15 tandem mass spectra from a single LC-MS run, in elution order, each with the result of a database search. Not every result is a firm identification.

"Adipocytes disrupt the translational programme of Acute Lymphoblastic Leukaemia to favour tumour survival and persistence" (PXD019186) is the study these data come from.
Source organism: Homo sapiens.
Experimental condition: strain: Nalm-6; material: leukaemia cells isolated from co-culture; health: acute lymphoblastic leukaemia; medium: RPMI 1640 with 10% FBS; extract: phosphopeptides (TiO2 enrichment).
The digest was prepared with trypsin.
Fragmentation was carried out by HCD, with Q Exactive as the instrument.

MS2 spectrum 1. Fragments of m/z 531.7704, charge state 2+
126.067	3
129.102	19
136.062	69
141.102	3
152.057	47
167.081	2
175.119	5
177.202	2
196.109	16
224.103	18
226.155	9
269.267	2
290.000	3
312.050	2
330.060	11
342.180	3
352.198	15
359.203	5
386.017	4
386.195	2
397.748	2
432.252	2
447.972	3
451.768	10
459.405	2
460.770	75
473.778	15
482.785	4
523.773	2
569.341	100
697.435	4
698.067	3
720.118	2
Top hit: TS[Phospho]PKPLPSR
Estimated confidence: fair
Alternatives: T[Phospho]SPKPLPSR - speculative
The fragments leave the site open.
Assigned peaks (top candidate): 175.12 is y1; 342.18 is y3-17; 359.20 is y3; 397.75 is y7^2; 482.79 is prec-98^2; 569.34 is y5; 697.44 is y6

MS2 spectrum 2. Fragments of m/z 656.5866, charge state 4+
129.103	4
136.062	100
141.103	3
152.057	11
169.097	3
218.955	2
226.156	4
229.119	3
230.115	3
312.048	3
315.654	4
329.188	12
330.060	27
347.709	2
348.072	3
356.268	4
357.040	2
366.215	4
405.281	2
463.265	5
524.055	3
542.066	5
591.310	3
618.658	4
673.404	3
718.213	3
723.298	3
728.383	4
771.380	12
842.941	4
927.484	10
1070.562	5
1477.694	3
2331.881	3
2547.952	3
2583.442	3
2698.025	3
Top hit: KPAS[Phospho]PPLPATQQEKPSQTPEAGRK
Estimated confidence: good
Theoretical neutral mass: 2622.3167 Da | Stretches of unproven order: K1-P2, A3-L7, P8-A9, T10-Q11, Q12-K14, P15-T18, P19-K24
Assigned peaks: 129.10 is y1-18; 226.16 is b2; 329.19 is y6^2; 366.22 is b4-98; 463.27 is b5-98; 591.31 is y11-17^2; 673.40 is b7-98; 728.38 is y13^2; 771.38 is b7; 842.94 is y15^2; 1070.56 is y10

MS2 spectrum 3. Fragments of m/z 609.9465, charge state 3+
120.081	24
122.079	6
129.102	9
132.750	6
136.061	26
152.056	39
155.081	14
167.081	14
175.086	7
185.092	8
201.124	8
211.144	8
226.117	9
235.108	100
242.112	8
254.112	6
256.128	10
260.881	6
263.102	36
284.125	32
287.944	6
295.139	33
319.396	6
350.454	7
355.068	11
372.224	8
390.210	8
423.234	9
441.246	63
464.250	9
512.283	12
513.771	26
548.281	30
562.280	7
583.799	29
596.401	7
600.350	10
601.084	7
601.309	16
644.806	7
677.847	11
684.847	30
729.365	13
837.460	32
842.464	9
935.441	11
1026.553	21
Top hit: DFVTTAS[Phospho]PSLQHTTSR
Estimated confidence: firm
Theoretical neutral mass: 1826.8200 Da | Stretches of unproven order: D1-F2, V3-S7, P8-S9, T13-R16
Assigned peaks: 120.08 is F immonium; 167.08 is internal PS-18; 185.09 is internal PS; 201.12 is internal VT; 235.11 is a2; 263.10 is b2; 464.25 is y4; 513.77 is y9^2; 548.28 is y10-98^2; 583.80 is y11-98^2; 601.31 is y5; 684.85 is y13-98^2; 729.37 is y6; 842.46 is y7; 1026.55 is y9

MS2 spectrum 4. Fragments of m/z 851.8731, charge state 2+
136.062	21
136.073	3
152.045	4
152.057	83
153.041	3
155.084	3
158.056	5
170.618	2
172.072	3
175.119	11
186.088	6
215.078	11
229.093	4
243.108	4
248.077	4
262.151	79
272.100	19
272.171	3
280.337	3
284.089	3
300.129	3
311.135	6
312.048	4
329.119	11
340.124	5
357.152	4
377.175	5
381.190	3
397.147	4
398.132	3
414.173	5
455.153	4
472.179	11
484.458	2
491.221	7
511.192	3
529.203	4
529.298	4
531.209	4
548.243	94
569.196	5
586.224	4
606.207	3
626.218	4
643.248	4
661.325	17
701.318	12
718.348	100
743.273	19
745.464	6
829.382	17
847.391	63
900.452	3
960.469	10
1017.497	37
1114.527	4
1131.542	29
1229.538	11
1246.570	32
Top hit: none found

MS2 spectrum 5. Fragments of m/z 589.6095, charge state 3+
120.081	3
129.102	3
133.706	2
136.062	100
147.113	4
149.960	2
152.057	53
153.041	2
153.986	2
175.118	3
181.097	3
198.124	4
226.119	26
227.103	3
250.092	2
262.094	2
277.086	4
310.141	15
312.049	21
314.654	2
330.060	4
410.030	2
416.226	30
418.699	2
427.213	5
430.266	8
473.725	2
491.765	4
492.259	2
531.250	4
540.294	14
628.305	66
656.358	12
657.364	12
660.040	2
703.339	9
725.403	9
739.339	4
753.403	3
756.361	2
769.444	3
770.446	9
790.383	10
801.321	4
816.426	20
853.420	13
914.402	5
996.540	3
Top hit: KTQS[Phospho]FEIPQPDSGPR
Estimated confidence: tentative
Alternatives: KT[Phospho]QSFEIPQPDSGPR - tentative
The fragments leave the site open.
Assigned peaks (top candidate): 120.08 is F immonium; 175.12 is y1; 314.65 is y6^2; 416.23 is y4; 418.70 is y8-17^2; 427.21 is y8^2; 531.25 is y5; 628.31 is y6; 703.34 is b6-98; 739.34 is y7-17; 756.36 is y7; 801.32 is b6; 816.43 is b7-98; 853.42 is y8; 914.40 is b7

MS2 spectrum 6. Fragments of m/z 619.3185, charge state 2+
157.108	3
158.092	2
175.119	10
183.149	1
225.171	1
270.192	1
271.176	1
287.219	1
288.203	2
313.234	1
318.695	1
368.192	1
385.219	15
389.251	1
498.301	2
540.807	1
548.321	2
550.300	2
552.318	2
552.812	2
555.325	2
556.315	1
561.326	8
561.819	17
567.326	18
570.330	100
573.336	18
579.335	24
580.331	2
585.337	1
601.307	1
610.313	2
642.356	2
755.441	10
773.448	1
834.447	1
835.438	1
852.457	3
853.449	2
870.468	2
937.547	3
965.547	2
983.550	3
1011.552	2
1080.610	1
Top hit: RIDIS[Phospho]PSTLR
Estimated confidence: firm
Theoretical neutral mass: 1236.6228 Da | Stretches of unproven order: R1-I2, P6-S7
Assigned peaks: 157.11 is y1-18; 158.09 is y1-17; 175.12 is y1; 270.19 is b2; 271.18 is y2-17; 288.20 is y2; 368.19 is b3-17; 385.22 is b3; 389.25 is y3; 498.30 is b4; 555.33 is y5-18; 567.33 is b5-98; 570.33 is prec-98^2; 573.34 is y5; 610.31 is prec-18^2; 642.36 is y6-98; 755.44 is y7-98; 852.46 is b8-98; 870.47 is y8-98; 965.55 is b9-98; 983.55 is y9-98

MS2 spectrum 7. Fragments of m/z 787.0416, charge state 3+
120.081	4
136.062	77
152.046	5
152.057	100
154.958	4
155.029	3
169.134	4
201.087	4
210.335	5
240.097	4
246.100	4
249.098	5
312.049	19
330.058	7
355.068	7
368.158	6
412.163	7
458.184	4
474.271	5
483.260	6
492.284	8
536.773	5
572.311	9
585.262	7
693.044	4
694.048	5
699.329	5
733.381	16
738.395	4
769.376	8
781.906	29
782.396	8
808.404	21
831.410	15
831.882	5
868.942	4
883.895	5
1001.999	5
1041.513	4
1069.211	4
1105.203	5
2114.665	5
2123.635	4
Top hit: AEEQQLPPPLSPPS[Phospho]PSTPNHR
Estimated confidence: fair
Alternatives: AEEQQLPPPLS[Phospho]PPSPSTPNHR - speculative
The fragments leave the site open.
Assigned peaks (top candidate): 201.09 is b2; 458.18 is b4; 585.26 is y10^2; 699.33 is b6; 733.38 is y14-98^2; 781.91 is y15-98^2; 808.40 is y7

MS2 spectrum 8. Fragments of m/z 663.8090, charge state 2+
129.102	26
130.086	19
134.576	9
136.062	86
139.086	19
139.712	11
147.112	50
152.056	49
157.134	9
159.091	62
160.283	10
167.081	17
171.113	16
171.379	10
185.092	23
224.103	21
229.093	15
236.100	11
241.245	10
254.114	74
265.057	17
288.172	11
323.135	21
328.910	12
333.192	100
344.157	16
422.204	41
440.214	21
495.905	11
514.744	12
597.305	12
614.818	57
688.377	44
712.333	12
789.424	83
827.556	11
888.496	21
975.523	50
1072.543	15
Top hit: S[Phospho]PSSVTGNALWK
Estimated confidence: good
Theoretical neutral mass: 1325.6017 Da | Stretches of unproven order: S1-P2, G7-L10
Assigned peaks: 129.10 is y1-18; 130.09 is y1-17; 147.11 is y1; 159.09 is W immonium; 167.08 is b2-98; 185.09 is internal PS; 254.11 is b3-98; 265.06 is b2; 333.19 is y2; 344.16 is internal TGNA; 440.21 is b5-98; 614.82 is prec-98^2; 688.38 is y6; 712.33 is b8-98; 789.42 is y7; 888.50 is y8; 975.52 is y9

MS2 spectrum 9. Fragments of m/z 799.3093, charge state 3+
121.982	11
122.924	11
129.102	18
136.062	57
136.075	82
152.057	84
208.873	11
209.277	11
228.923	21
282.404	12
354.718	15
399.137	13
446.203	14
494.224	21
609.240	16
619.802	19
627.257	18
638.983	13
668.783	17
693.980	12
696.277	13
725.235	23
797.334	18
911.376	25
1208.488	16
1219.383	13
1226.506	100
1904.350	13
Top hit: NSMT[Phospho]PNPGYQPSMNTSDMMGR
Estimated confidence: fair
Alternatives: NS[Phospho]MTPNPGYQPSMNTSDMMGR - speculative
The fragments leave the site open.
Assigned peaks (top candidate): 136.08 is Y immonium; 446.20 is internal PGYQ; 494.22 is y4; 627.26 is b6-98; 668.78 is y12-18^2; 696.28 is y6; 725.24 is b6; 797.33 is y7; 911.38 is y8; 1208.49 is y11-18; 1226.51 is y11

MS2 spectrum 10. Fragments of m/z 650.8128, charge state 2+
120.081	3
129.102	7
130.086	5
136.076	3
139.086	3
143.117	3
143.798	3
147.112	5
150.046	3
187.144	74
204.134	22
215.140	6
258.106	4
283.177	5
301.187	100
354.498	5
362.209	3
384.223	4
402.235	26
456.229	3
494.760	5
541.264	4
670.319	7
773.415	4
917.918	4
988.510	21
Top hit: TIS[Phospho]QEFLTPGK
Estimated confidence: good
Theoretical neutral mass: 1299.6112 Da | Stretches of unproven order: T1-I2, S3-L7
Assigned peaks: 120.08 is F immonium; 129.10 is y1-18; 130.09 is y1-17; 147.11 is y1; 187.14 is a2; 204.13 is y2; 215.14 is b2; 258.11 is internal QE; 283.18 is y3-18; 301.19 is y3; 362.21 is internal FLT; 384.22 is y4-18; 402.24 is y4; 494.76 is y9-98^2; 541.26 is b5-98; 773.42 is y7-18; 988.51 is y9-98

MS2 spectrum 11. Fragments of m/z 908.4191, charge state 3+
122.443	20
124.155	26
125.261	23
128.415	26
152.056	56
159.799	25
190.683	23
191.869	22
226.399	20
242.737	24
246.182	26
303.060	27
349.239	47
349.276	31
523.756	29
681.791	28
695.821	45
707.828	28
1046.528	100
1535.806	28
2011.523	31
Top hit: not identified

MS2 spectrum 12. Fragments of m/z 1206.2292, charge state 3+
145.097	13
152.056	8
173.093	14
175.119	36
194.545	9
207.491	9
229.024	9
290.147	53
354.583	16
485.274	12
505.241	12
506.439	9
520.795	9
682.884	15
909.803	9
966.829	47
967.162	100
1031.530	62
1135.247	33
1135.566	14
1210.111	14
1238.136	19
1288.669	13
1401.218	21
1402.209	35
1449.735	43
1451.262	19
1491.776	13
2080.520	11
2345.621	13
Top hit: TAS[Phospho]T[Phospho]PTPPQTGGGLEPQANGETPQVAVIVRPDDR
Estimated confidence: speculative
Alternatives: TAST[Phospho]PT[Phospho]PPQTGGGLEPQANGETPQVAVIVRPDDR - speculative; TAS[Phospho]TPT[Phospho]PPQTGGGLEPQANGETPQVAVIVRPDDR - speculative
The fragments leave the site open.
Assigned peaks (top candidate): 145.10 is a2; 173.09 is b2; 175.12 is y1; 290.15 is y2; 485.27 is y8^2; 520.80 is y9^2; 682.88 is y12^2; 1031.53 is y19^2; 1238.14 is y24^2; 1288.67 is y25^2; 1401.22 is y27^2; 1449.74 is y28^2; 1491.78 is y29-17^2

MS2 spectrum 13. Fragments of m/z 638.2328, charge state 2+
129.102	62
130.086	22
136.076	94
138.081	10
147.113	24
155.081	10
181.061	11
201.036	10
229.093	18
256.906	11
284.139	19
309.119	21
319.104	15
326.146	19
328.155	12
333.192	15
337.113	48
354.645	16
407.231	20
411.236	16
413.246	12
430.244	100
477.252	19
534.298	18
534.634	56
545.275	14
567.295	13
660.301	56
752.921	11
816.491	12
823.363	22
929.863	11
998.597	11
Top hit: [Gln->pyro-Glu]-QS[Phospho]SSYDDPWK
Estimated confidence: speculative
Alternatives: [Gln->pyro-Glu]-QSSS[Phospho]YDDPWK - speculative; [Gln->pyro-Glu]-QSS[Phospho]SYDDPWK - speculative
The fragments leave the site open.
Assigned peaks (top candidate): 129.10 is y1-18; 130.09 is y1-17; 136.08 is Y immonium; 147.11 is y1; 181.06 is b2-98; 284.14 is internal PW; 333.19 is y2; 430.24 is y3; 545.28 is y4; 660.30 is y5; 823.36 is y6

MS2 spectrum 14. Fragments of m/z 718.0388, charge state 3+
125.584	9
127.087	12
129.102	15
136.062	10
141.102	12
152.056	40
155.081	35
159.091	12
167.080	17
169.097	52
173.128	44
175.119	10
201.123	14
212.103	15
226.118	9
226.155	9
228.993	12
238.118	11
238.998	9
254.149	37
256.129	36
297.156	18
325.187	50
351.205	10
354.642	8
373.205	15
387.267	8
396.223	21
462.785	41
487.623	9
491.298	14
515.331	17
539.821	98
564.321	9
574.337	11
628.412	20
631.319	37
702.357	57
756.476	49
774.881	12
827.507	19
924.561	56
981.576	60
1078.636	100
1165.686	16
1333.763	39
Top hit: no reliable match

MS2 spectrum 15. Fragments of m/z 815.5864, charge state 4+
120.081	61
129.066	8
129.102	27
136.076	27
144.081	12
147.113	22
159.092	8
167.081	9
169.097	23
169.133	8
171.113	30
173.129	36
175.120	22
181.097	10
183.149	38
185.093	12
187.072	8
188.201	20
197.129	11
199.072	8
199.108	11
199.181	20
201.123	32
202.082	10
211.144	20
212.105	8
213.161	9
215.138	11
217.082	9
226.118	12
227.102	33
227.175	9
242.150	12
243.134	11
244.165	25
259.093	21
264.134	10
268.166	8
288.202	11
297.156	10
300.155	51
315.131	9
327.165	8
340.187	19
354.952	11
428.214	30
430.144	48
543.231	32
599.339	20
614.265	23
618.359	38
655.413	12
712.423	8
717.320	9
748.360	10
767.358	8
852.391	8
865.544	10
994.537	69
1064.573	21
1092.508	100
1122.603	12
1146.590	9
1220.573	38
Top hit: no peptide assigned